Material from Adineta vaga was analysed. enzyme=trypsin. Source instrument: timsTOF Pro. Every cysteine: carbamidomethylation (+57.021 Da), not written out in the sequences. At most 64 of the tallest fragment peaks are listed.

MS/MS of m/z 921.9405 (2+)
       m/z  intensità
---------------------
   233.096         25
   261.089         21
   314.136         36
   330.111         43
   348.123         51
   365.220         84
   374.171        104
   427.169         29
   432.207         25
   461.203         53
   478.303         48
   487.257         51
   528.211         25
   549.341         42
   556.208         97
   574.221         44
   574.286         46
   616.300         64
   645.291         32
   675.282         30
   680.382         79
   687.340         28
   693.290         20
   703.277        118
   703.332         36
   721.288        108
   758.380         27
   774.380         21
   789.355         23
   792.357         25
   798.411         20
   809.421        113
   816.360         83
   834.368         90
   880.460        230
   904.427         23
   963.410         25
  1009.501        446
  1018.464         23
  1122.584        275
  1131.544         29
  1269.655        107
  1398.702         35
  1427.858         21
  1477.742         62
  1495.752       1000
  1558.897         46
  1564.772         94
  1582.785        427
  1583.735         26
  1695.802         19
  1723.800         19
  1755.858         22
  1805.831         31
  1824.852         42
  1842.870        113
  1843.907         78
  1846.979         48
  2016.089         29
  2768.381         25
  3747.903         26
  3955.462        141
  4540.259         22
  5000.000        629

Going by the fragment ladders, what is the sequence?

The precursor ion (m/z 921.9405, charge 2+) has a neutral mass of 1841.866 Da.

y ions in order from the C-terminus, measured from water plus a proton (19.018):
y(n) 365.220: +346.202 = a stretch that the mass alone does not identify
y(n) 478.303: +113.083 = L/I
y(n) 549.341: +71.038 = A
y(n) 680.382: +131.041 = M
y(n) 809.421: +129.039 = E
y(n) 880.460: +71.039 = A
y(n) 1009.501: +129.041 = E
y(n) 1122.584: +113.083 = L/I
y(n) 1269.655: +147.071 = F
y(n) 1398.702: +129.047 = E
y(n) 1495.752: +97.050 = P
y(n) 1582.785: +87.033 = S
Beyond the last y ion, up to the whole peptide (MH+): 260.09 = a gap that fits E + M (order open)

b series, reading in from the N-terminus, initial value a proton (1.007):
b2 261.089: +260.082 = a gap that fits E + M (order open)
b3 348.123: +87.034 = S
b5 574.221: +226.098 = a gap that fits E + P (order open)
b6 721.288: +147.067 = F
b7 834.368: +113.080 = L/I
b8 963.410: +129.042 = E

From these steps alone: <260.082>SPEFLEAEMAL<346.202>. L is written for L/I.

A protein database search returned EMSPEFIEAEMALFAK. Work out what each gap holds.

EM accounts for the 260.082 gap (calc. 260.083).
FAK accounts for the 346.202 gap (calc. 346.200).
Its calculated mass is 1841.858 Da, and the precursor gives 1841.866.

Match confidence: secure, 99%
Fragment ions: {"a2": 233.096, "b2": 261.089, "int SPE": 314.136, "b3-H2O": 330.111, "b3": 348.123, "y3": 365.220, "int PEF": 374.171, "b4-H2O": 427.169, "int SPEF": 461.203, "y4": 478.303, "int PEFI": 487.257, "y5": 549.341, "b5-H2O": 556.208, "b5": 574.221, "int PEFIE": 616.300, "y6": 680.382, "int PEFIEA": 687.340, "a6": 693.290, "b6-H2O": 703.277, "b6": 721.288, "y7": 809.421, "b7-H2O": 816.360, "b7": 834.368, "y8": 880.460, "b8": 963.410, "y9": 1009.501, "y10": 1122.584, "y11": 1269.655, "y12": 1398.702, "y13-H2O": 1477.742, "y13": 1495.752, "y14-H2O": 1564.772, "y14": 1582.785, "y15-H2O": 1695.802, "p": 1842.870}